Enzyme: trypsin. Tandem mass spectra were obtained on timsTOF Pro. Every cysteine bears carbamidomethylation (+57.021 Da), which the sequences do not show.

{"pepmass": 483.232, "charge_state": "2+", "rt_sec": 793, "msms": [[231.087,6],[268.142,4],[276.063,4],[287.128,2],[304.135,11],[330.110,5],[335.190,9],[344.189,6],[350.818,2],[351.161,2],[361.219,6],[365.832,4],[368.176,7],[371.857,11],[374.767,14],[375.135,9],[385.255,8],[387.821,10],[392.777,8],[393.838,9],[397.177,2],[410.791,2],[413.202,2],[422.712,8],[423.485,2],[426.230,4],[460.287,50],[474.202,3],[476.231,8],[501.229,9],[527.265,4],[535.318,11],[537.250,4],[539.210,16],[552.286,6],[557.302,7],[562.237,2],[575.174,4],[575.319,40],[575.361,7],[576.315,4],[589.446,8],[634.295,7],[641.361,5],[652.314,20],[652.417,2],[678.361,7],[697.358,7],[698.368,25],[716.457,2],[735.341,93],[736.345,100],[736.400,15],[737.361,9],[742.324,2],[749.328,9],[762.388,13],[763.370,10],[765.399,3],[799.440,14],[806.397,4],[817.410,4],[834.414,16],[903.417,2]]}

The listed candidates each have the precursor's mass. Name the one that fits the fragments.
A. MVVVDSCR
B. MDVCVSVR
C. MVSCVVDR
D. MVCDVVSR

Answer: D

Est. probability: 0.99
Assignments:
y3-NH3 344.189
y3 361.219
y6^2 368.176
internal VCD 375.135
y4 460.287
internal VCDV 474.202
y5-H2O 557.302
y5 575.319
y6 735.341
y7 834.414